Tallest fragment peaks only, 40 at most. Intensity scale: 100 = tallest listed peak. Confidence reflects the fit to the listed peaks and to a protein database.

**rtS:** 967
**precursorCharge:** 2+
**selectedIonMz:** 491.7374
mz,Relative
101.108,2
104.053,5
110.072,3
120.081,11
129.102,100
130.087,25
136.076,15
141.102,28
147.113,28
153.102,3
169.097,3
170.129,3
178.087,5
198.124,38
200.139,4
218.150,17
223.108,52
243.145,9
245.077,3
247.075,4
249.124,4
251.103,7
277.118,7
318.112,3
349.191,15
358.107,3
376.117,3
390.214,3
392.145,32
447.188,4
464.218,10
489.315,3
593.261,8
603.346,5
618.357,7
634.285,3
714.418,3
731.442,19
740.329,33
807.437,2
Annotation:
147.113 → y1 +K
218.150 → y2 +A
349.191 → y3 +M
464.218 → y4 +D
593.261 → y5 +E
740.329 → y6 +F
243.145 → b2 +(cam)-GK
390.214 → b3 +F
634.285 → b5 +ED
129.102 → y1-H2O
130.087 → y1-NH3
200.139 → y2-H2O
447.188 → y4-NH3
318.112 → internal DMA
358.107 → internal EDM-H2O
376.117 → internal EDM
392.145 → internal FED
101.108 → immonium K
104.053 → immonium M
120.081 → immonium F
Rank 1: (cam)-GKFEDMAK [70%]
Observed mass: 981.460 Da

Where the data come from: In terms of species, the sample is from Mus musculus. Protease used: trypsin. Note that fragmentation was by HCD.